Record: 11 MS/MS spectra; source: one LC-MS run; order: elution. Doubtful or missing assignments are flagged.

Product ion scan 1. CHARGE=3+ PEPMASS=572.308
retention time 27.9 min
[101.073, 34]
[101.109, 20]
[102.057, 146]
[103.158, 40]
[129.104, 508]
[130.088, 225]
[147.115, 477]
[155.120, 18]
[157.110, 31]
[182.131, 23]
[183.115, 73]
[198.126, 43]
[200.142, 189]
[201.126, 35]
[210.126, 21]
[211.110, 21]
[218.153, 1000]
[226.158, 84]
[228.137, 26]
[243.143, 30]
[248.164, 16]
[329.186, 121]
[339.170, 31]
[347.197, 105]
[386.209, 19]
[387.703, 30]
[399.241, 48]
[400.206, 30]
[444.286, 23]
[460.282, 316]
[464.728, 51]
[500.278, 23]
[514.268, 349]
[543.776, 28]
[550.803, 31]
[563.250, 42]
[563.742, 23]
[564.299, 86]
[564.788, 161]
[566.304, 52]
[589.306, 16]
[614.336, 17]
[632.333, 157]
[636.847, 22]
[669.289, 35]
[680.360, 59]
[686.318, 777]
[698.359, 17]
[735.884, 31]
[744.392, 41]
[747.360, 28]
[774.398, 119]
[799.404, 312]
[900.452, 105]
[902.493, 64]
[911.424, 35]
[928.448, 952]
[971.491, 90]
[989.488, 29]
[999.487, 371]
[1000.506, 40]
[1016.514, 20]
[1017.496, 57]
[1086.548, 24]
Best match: QVQSTATPKPYANPGR
Assignment confidence: highly likely
Modifications: none | Monoisotopic mass: 1713.8798 Da | Share of listed intensity explained: 10%
Marked peaks: a1 101.073, imm(K) 101.109, y1-H2O 157.110, a2 200.142, b2-H2O 210.126, b2-NH3 211.110, b2 228.137, y7^2 387.703, y9^2 500.278, y10^2 550.803, p-H2O^3 566.304, y12^2 636.847, y13^2 680.360, b7-H2O 698.359, y14-NH3^2 735.884, y14^2 744.392, y7 774.398, y8 902.493
Probably co-isolated: RIEDGDIEAK [z=2] - y1 147.115, y2 218.153, y3 347.197, b3 399.241, y4 460.282, b4 514.268, y6 632.333, b6 686.318, y7 747.360, b7 799.404, b8 928.448, y9 989.488, b9 999.487

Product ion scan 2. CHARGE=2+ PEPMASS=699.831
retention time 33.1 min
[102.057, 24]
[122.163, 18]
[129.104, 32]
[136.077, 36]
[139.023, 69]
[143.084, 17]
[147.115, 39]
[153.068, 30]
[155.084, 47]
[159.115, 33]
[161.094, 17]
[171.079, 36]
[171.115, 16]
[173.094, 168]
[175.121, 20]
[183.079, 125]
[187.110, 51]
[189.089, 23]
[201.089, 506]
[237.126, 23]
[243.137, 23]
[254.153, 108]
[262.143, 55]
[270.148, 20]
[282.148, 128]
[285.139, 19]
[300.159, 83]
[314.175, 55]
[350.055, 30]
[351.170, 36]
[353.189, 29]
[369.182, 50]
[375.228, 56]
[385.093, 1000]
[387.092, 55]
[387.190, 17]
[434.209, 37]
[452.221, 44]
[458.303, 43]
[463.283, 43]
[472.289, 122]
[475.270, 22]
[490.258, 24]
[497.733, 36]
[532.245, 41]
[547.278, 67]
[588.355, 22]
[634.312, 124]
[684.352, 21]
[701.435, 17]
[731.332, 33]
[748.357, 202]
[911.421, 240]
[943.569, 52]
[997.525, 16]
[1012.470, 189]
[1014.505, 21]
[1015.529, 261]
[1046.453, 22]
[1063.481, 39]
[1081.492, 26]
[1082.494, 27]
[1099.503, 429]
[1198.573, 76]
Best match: EAVSTYNSGDLDK
Assignment confidence: almost certain
Modifications: none | Monoisotopic mass: 1397.6311 Da | Share of listed intensity explained: 55%
Marked peaks: a1 102.057, y1-H2O 129.104, imm(Y) 136.077, y1 147.115, int VS-CO 159.115, int ST-CO 161.094, int ST-H2O 171.079, int AV 171.115, a2 173.094, b2-H2O 183.079, int VS 187.110, int ST 189.089, b2 201.089, y2 262.143, b3-H2O 282.148, b3 300.159, b4-H2O 369.182, y3 375.228, b4 387.190, y4 490.258, y9-H2O^2 497.733, y5 547.278, y6 634.312, y7-NH3 731.332, y7 748.357, y8 911.421, y9 1012.470, y10-H2O 1081.492, y10-H2O+i 1082.494, y10 1099.503, y11 1198.573

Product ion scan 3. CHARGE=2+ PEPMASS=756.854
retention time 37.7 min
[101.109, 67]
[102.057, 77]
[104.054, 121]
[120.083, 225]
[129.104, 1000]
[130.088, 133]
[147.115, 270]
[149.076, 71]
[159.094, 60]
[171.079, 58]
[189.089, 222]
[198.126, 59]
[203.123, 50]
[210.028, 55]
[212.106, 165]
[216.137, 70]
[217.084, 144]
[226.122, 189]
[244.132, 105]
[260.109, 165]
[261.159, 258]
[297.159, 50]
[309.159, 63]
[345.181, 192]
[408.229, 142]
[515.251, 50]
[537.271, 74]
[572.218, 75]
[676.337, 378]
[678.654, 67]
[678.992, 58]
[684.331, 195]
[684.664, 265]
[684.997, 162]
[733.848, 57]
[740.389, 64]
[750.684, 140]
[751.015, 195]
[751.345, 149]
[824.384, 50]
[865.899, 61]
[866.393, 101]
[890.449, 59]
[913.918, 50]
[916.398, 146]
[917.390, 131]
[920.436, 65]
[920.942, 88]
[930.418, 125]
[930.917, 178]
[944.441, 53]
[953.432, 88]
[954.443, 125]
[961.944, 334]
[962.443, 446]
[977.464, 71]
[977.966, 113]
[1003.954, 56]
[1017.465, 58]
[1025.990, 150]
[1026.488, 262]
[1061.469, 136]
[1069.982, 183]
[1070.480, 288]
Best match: MQEGINSLM(ox)QM(ox)AK
Assignment confidence: highly likely
Modifications: oxidation on M9 and oxidation on M11 | Monoisotopic mass: 1511.6782 Da | Share of listed intensity explained: 19%
Marked peaks: imm(M) 104.054, y1-H2O 129.104, y1-NH3 130.088, y1 147.115, b2 260.109, y8 954.443

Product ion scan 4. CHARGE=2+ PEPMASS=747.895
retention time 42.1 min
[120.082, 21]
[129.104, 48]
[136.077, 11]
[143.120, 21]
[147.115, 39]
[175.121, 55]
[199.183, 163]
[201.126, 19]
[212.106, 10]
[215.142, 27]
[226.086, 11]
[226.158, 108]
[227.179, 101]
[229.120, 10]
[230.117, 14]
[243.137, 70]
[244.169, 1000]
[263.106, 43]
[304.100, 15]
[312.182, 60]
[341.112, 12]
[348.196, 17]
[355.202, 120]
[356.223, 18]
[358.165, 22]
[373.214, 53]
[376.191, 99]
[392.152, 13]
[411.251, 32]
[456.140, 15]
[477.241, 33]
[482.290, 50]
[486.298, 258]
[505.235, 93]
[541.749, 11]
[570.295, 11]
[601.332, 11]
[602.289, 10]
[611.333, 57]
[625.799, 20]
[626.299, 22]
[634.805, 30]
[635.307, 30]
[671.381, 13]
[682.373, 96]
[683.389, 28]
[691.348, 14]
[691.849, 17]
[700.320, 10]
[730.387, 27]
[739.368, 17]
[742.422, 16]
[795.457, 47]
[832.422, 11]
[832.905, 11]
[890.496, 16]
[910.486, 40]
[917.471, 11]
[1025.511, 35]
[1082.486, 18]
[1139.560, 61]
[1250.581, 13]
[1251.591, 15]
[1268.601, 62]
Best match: LLENDDLAEAVHR
Assignment confidence: highly likely
Modifications: none | Monoisotopic mass: 1493.7474 Da | Share of listed intensity explained: 30%
Marked peaks: y1 175.121, a2 199.183, b2 227.179, y2 312.182, b3 356.223, y3 411.251, y4 482.290, y5 611.333, y11-H2O^2 625.799, y11-H2O^2+i 626.299, y11^2 634.805, y11^2+i 635.307, y6 682.373, y12^2 691.348, y12^2+i 691.849, b6 700.320, y7 795.457, y8 910.486, y9 1025.511, y10 1139.560, y11-H2O 1250.581, y11-H2O+i 1251.591, y11 1268.601

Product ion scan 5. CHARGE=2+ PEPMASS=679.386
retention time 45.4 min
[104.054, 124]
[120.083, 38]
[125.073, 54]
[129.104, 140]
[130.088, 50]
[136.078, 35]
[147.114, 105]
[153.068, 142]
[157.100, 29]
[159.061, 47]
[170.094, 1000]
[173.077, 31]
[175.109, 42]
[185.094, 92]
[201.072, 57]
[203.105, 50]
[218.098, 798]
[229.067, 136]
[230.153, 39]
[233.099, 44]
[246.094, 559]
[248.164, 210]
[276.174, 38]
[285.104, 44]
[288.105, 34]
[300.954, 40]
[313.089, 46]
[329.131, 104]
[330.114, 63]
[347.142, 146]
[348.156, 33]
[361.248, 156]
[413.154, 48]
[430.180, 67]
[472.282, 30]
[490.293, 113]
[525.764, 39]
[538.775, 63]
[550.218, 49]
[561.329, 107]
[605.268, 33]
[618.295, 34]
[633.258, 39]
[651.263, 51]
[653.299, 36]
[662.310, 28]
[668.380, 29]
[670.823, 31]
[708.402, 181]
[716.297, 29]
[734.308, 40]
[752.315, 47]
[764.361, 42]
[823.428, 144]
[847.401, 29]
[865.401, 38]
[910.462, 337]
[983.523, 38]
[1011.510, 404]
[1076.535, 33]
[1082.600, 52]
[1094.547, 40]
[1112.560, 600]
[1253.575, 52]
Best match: FKVTDVPEIGPR
Assignment confidence: about even
Marked peaks: imm(F) 120.083, b2 276.174, y6 668.380, y9 983.523, y10 1082.600

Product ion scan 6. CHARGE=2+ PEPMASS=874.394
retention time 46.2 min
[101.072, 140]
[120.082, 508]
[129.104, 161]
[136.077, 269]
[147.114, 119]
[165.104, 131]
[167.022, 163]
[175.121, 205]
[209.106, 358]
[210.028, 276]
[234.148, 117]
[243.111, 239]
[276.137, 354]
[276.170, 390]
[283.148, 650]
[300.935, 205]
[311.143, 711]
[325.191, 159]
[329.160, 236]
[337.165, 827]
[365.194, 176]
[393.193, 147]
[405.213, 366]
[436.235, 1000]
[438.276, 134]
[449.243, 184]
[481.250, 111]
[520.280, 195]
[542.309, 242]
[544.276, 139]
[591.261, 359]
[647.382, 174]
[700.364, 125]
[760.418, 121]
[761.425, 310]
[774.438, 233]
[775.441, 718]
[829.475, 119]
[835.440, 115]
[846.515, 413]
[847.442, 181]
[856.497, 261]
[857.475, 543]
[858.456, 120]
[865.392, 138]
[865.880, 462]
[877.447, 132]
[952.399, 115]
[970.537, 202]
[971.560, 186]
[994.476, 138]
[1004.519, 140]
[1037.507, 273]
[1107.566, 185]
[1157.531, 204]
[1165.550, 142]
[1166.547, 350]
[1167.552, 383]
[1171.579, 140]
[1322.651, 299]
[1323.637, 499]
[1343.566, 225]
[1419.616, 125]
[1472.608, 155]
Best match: RGDFDTMEYLDETR
Assignment confidence: highly likely
Modifications: none | Monoisotopic mass: 1746.7519 Da | Share of listed intensity explained: 22%
Marked peaks: imm(F) 120.082, imm(Y) 136.077, y1 175.121, y2 276.170, b3 329.160, y3 405.213, b5 591.261, p-H2O^2 865.392, p-NH3^2 865.880, b8 952.399, y9 1157.531, b11 1343.566, y11 1419.616, b12 1472.608
Probably co-isolated: FYIGVESDSQVASQSK [z=2] - y1 147.114, y2 234.148, b2 311.143, y4 449.243, b4 481.250, y5 520.280, y11 1165.550

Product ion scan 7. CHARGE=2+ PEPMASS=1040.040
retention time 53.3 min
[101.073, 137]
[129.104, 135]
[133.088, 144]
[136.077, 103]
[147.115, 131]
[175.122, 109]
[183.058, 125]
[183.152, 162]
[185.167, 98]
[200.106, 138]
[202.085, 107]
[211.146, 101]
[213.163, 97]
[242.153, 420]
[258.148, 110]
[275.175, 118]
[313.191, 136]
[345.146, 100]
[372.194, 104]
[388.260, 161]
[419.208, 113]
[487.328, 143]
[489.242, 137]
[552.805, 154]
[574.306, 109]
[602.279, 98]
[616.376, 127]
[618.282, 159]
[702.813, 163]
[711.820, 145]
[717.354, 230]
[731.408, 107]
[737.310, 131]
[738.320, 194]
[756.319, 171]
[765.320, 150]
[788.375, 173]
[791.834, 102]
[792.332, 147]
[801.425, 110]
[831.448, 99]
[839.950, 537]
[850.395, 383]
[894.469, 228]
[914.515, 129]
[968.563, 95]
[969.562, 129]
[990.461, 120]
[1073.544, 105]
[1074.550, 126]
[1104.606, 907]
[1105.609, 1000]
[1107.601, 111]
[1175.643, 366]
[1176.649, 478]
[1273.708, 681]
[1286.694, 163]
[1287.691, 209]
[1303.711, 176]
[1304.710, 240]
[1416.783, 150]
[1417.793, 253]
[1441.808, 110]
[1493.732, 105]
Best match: LQQESGYPYVINIDVANR
Assignment confidence: highly likely
Modifications: none | Monoisotopic mass: 2078.0433 Da | Share of listed intensity explained: 20%
Marked peaks: imm(Q) 101.073, imm(Y) 136.077, y1 175.122, b2 242.153, y5 574.306, b7-H2O 788.375, y7 801.425, y8 914.515, y10 1176.649, y11 1273.708

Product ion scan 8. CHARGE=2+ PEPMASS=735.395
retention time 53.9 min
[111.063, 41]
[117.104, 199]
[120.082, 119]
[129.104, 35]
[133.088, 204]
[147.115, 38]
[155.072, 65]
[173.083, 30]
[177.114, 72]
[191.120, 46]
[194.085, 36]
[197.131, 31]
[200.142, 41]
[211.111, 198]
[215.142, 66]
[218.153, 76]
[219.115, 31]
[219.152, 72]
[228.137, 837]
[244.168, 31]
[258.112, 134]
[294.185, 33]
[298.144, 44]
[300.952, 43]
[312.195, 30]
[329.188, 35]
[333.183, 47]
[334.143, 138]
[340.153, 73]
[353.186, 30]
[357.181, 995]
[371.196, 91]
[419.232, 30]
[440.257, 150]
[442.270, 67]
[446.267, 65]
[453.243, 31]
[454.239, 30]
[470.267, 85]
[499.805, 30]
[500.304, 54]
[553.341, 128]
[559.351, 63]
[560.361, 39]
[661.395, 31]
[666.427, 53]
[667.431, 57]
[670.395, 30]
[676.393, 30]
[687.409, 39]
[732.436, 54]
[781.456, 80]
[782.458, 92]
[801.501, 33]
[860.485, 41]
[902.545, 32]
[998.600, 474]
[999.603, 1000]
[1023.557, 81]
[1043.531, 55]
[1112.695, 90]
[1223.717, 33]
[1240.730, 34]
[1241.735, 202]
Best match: AFDIYQAALSSGVK
Assignment confidence: highly likely
Modifications: none | Monoisotopic mass: 1468.7562 Da | Share of listed intensity explained: 8%
Marked peaks: imm(F) 120.082, y1-H2O 129.104, y1 147.115, a2 191.120, b2 219.115, b3 334.143, y7 661.395, y8 732.436, y9 860.485, y10 1023.557

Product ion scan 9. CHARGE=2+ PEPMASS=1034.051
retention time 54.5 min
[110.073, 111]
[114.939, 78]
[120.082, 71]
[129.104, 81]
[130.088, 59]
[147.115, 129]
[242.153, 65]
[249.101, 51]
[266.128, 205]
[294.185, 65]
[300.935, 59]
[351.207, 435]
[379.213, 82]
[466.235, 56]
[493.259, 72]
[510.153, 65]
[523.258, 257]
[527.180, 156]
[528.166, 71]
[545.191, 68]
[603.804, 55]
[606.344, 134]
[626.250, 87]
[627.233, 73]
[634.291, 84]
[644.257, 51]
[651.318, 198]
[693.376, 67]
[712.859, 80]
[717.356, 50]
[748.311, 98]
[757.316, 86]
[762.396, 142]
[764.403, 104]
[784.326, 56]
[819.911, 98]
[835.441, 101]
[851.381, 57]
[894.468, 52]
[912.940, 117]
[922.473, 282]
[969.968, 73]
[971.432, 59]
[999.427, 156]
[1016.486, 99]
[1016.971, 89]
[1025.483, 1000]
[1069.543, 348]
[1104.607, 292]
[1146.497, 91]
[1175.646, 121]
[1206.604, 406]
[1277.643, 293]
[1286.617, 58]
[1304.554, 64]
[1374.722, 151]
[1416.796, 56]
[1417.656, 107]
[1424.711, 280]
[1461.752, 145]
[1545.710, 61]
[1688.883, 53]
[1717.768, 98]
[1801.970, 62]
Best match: HQINISPTDVVSAVTMAQR
Assignment confidence: highly likely
Modifications: none | Monoisotopic mass: 2066.0579 Da | Share of listed intensity explained: 13%
Marked peaks: imm(H) 110.073, b2-NH3 249.101, b2 266.128, b3 379.213, b4 493.259, b5 606.344, b6 693.376, y13 1374.722, y14 1461.752, y16 1688.883, y17 1801.970
Probably co-isolated: ENGEDVFAHFSAIQGDGFK [z=2] - y1 147.115, y2 294.185, y3 351.207, y4 466.235, y5 523.258, b5 545.191, b6 644.257, y6 651.318, y7 764.403, y8 835.441, y9 922.473, b9 999.427, y10 1069.543, b10 1146.497, y11 1206.604, y12 1277.643, b13 1417.656, y13 1424.711, b14 1545.710, b16 1717.768

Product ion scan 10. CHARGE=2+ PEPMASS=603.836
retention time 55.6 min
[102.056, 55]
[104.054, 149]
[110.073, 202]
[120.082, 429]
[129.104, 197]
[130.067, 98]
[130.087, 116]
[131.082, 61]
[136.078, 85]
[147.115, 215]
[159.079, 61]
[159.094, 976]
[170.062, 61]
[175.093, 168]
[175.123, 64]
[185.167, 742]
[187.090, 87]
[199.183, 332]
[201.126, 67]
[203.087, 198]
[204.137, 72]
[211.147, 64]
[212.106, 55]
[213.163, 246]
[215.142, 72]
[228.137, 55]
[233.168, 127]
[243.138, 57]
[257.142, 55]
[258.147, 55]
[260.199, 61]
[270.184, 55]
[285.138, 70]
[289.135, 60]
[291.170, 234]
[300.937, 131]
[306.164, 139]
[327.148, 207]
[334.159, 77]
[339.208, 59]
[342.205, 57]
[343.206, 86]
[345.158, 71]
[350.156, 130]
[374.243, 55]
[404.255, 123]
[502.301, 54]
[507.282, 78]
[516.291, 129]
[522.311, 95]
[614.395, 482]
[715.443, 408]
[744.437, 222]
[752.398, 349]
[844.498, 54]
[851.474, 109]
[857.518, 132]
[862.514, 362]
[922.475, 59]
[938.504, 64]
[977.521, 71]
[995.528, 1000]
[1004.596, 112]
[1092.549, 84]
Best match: MAFLELQNIK
Assignment confidence: almost certain
Modifications: none | Monoisotopic mass: 1205.6478 Da | Share of listed intensity explained: 21%
Marked peaks: imm(E) 102.056, imm(M) 104.054, imm(F) 120.082, y1-H2O 129.104, y1-NH3 130.087, y1 147.115, a2 175.093, b2 203.087, y2 260.199, b3 350.156, y3 374.243, y4 502.301, y6 744.437, y7 857.518, y8 1004.596

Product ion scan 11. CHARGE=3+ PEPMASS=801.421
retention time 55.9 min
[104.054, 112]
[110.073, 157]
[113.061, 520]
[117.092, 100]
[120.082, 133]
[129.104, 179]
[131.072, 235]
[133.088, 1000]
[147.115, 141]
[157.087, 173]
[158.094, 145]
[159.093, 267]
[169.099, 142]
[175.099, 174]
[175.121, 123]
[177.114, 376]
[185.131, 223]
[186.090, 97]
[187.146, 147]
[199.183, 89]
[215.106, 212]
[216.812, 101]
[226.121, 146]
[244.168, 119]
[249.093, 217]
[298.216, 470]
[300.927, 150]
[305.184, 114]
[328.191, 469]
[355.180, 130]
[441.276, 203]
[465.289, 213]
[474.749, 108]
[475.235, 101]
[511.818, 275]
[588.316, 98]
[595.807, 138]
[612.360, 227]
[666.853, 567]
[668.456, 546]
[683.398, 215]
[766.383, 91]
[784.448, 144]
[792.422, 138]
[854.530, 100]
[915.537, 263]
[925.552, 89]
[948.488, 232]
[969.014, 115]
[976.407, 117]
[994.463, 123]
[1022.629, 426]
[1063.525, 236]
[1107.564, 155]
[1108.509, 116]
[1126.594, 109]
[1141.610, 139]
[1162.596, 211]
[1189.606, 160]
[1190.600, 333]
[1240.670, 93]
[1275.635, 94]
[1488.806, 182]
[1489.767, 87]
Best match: M(ox)TTVQELTEIVGNNHIITSASK
Assignment confidence: highly likely
Modifications: oxidation on M1 | Monoisotopic mass: 2401.2159 Da | Share of listed intensity explained: 12%
Marked peaks: imm(M) 104.054, imm(H) 110.073, y1-H2O 129.104, y1 147.115, b2 249.093, y3 305.184, y15^2 792.422, y18-NH3^2 969.014, y11 1141.610, b10 1162.596, y12 1240.670

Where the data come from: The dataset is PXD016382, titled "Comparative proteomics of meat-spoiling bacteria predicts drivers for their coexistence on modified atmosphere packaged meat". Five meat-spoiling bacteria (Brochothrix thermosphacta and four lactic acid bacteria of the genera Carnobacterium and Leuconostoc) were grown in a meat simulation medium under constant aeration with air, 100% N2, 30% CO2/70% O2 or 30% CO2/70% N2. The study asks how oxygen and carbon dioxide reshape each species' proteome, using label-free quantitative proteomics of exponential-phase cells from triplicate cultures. Sample conditions: material: bacterial cells; medium: meat simulation medium; time: exponential growth phase. Enzymatic digestion was performed using trypsin. Fragment spectra were generated by HCD and measured on Q Exactive HF-X.